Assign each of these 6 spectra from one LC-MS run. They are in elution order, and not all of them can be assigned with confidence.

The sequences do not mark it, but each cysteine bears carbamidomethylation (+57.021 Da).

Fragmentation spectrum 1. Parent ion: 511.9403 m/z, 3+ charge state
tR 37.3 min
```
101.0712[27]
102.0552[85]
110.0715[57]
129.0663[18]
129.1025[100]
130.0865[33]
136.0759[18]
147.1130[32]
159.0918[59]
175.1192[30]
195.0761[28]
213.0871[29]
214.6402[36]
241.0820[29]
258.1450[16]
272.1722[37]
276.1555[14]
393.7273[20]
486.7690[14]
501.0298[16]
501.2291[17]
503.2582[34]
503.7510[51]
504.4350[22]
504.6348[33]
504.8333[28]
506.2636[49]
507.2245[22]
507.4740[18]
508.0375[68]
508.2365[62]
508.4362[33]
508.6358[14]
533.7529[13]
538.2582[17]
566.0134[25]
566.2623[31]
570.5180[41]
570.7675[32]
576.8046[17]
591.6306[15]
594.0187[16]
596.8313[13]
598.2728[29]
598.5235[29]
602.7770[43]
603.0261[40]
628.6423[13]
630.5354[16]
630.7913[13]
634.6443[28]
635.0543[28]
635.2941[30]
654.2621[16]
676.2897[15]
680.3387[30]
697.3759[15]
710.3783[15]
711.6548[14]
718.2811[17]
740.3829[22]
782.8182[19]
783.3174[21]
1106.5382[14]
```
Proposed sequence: PAGRPFGGPPGDRPR (fair)
Explained peaks:
y1	175.1192
y2	272.1722
y3++	214.6402
y6	697.3759
y11++	576.8046
b8	740.3829
b12	1106.5382
parent-NH3+++	506.2636

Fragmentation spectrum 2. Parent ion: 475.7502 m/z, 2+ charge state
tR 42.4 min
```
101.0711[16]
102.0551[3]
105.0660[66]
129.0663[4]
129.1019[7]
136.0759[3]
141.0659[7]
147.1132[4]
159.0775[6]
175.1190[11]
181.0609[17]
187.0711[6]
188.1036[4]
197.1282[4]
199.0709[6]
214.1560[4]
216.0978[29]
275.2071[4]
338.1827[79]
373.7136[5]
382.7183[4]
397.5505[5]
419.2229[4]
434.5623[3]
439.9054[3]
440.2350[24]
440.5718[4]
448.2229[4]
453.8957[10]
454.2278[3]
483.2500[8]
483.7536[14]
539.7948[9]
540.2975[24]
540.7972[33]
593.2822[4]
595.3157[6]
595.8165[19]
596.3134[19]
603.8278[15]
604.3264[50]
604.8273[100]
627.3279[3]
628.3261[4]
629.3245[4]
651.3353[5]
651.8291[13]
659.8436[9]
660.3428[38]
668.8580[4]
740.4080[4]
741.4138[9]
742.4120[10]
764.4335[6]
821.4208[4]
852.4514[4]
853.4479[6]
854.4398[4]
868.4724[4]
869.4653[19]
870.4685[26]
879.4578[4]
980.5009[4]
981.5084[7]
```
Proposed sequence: ADENFVKK (speculative)
Explained peaks:
y1	147.1132
y2	275.2071
y6	764.4335
y6++	382.7183
y7	879.4578
y7++	440.2350
b2	187.0711
y1-H2O	129.1019
y6-H2O++	373.7136
a2	159.0775
imm. E	102.0551

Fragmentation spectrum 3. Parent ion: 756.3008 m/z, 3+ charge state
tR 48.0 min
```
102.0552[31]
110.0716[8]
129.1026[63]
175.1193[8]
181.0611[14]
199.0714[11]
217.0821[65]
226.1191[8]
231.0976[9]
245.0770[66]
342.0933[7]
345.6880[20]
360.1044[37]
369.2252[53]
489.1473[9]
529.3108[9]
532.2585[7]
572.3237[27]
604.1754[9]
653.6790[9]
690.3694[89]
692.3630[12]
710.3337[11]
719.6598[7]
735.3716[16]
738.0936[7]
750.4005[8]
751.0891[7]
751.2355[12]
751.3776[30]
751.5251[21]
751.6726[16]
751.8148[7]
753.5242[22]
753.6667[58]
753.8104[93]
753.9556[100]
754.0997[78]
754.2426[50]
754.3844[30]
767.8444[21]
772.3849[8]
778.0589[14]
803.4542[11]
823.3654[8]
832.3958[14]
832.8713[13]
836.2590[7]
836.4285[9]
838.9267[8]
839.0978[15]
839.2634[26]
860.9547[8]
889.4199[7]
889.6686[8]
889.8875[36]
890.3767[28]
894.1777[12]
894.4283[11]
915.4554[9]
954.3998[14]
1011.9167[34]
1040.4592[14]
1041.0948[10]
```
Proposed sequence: DEDEDEDDEDEQIPSHPPR (firm)
Peptide ends: one end was not made by the enzyme
Explained peaks:
y1	175.1193
y3	369.2252
y6	690.3694
y6++	345.6880
y7	803.4542
y12++	710.3337
y13++	767.8444
y16++	954.3998
y17++	1011.9167
b2	245.0770
b3	360.1044
b4	489.1473
b5	604.1754
y14-H2O++	823.3654
b3-H2O	342.0933
a2	217.0821
imm. E	102.0552
imm. H	110.0716

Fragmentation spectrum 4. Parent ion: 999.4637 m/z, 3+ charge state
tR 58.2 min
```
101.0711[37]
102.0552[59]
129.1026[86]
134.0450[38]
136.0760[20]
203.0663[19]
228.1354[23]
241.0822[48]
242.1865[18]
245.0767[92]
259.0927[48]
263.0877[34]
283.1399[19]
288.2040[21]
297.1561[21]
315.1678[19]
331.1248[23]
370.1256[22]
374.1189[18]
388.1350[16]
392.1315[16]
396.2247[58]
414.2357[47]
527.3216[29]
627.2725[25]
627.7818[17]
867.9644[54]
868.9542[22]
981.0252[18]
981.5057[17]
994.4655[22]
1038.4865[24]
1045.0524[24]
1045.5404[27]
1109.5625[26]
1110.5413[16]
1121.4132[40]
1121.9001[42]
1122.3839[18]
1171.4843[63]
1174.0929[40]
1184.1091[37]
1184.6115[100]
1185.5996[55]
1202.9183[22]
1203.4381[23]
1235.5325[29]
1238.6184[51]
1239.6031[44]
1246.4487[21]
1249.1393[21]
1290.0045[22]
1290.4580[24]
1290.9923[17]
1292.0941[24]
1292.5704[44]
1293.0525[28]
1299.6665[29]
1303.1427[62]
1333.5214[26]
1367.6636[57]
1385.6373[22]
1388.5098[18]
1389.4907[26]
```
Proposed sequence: GGLSVIKPPTDEQQQRPQEEEEEEED (firm)
Peptide ends: one end was not made by the enzyme
Explained peaks:
y1	134.0450
y2	263.0877
y3	392.1315
y19++	1171.4843
y20++	1235.5325
y21++	1292.0941
b3	228.1354
b4	315.1678
b5	414.2357
b6	527.3216
b16++	867.9644
b19++	1045.0524
b20++	1109.5625
b21++	1174.0929
b22++	1238.6184
b23++	1303.1427
b24++	1367.6636
y2-H2O	245.0767
y3-H2O	374.1189
b4-H2O	297.1561
b5-H2O	396.2247
internal EEE-H2O	370.1256
internal EEE	388.1350
imm. Q	101.0711
imm. E	102.0552

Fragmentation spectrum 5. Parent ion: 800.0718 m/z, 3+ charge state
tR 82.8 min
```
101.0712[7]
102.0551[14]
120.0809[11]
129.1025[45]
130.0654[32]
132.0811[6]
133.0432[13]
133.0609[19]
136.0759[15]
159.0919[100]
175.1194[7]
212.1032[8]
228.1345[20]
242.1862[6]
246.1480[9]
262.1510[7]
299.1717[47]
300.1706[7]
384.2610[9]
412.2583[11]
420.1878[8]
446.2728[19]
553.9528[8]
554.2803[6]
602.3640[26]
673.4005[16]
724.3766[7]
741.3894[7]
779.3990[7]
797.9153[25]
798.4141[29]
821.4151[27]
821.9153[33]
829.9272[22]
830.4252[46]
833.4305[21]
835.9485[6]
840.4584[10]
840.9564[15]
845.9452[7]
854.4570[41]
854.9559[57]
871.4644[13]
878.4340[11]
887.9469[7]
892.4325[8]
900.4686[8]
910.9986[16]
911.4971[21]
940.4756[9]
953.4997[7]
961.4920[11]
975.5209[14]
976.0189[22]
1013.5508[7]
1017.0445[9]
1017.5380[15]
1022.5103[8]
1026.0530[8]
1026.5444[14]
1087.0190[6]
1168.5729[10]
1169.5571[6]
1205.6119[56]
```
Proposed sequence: KLDLTAEELSEEKALAYSCLN picked at isotope +1 (good)
Explained peaks:
y1	133.0609
y2	246.1480
y10	1168.5729
b2	242.1862
b8	900.4686
b9	1013.5508
b14++	779.3990
b15++	835.9485
b16++	871.4644
y2-H2O	228.1345
imm. E	102.0551
imm. C(cam)	133.0432
imm. Y	136.0759

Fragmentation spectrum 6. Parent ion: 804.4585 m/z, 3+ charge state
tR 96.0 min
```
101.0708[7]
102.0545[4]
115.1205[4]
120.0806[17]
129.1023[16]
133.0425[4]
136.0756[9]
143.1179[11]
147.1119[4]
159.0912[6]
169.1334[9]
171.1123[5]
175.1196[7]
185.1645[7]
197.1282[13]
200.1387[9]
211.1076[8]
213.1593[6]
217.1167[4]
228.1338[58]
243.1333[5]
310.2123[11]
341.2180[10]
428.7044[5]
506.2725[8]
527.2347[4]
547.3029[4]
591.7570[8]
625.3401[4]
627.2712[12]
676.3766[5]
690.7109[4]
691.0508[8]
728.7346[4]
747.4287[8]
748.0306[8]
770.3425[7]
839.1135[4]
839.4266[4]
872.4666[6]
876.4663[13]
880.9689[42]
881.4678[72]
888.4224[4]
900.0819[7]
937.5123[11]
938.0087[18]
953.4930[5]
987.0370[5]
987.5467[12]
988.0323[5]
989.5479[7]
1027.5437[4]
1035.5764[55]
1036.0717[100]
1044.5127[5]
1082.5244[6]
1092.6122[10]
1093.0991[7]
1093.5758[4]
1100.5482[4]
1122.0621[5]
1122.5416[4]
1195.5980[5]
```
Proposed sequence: LNLPVLPTTTIGSFPQTADLRR picked at isotope +1 (good)
Explained peaks:
y1	175.1196
y16++	880.9689
y17++	937.5123
y18++	987.0370
y19++	1035.5764
b2	228.1338
b3	341.2180
y16-NH3++	872.4666
b2-NH3	211.1076
a2	200.1387
internal LPV	310.2123
imm. Q	101.0708
imm. F	120.0806
y16++ isotope	881.4678
y17++ isotope	938.0087
y18++ isotope	987.5467
y19++ isotope	1036.0717

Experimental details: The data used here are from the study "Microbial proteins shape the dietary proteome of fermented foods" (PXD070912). Experimental condition: material: tempeh; extract: SDS lysate, S-Trap tryptic peptides. Cleavage enzyme: trypsin. The peptide ions were fragmented by HCD; the mass spectrometer was Orbitrap Exploris 480.